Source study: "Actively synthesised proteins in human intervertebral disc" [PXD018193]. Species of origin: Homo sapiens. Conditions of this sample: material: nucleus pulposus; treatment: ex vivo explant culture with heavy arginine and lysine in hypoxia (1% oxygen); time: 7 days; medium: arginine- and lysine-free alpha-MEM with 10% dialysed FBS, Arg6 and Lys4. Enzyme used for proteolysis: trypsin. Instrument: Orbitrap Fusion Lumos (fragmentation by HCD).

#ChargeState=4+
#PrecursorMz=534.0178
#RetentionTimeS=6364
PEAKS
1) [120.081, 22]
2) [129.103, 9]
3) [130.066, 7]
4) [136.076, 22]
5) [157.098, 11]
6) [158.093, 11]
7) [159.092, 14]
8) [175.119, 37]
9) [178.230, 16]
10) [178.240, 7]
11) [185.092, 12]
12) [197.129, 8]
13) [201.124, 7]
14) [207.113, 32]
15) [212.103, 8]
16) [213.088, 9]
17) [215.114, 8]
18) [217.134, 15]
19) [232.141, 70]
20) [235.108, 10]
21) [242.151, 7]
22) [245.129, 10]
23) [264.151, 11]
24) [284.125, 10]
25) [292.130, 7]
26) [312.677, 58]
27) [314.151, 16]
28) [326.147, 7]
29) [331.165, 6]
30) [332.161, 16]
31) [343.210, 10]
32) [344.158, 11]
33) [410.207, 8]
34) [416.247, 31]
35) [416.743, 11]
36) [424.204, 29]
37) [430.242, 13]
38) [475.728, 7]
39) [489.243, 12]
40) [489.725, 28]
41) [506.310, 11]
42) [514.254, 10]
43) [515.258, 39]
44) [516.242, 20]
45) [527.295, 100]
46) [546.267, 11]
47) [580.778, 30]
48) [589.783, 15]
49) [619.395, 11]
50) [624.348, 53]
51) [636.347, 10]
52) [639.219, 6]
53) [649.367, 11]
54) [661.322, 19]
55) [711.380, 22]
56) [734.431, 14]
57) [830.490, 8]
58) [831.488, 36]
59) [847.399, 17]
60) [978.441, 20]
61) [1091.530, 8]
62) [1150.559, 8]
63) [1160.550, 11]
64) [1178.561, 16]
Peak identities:
175.12 → y(1) +R
343.21 → y(3) +PA
430.24 → y(4) +S
527.30 → y(5) +P
264.15 → y(5)²⁺
624.35 → y(6) +P
312.68 → y(6)²⁺
711.38 → y(7) +S
514.25 → b(4)
661.32 → b(5) +F
331.17 → b(5)²⁺
847.40 → b(6) +W
424.20 → b(6)²⁺
978.44 → b(7) +M
489.73 → b(7)²⁺
1091.53 → b(8) +L
546.27 → b(8)²⁺
1178.56 → b(9) +S
589.78 → b(9)²⁺
158.09 → y(1)-NH3
207.11 → y(4)-NH3²⁺
1160.55 → b(9)-H2O
580.78 → b(9)-H2O²⁺
1150.56 → a(9)
157.10 → int. SP-CO
185.09 → int. SP
201.12 → int. LS
217.13 → int. PF-CO
235.11 → int. FS
245.13 → int. PF
314.15 → int. SPF-H2O
332.16 → int. SPF
120.08 → imm F
136.08 → imm Y
159.09 → imm W
Proposed sequence: RGHYFWMLSPFSPPSPAR (confidence 99%)
Formula: C101H141N27O23S
Error: +0.3 ppm
Intensity explained: 64%
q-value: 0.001
Protein: Proteoglycan 4 (PRG4, Q92954)
Protein positions: 1166-1183
Organism: Homo sapiens
Peptide ends: one end was not made by the enzyme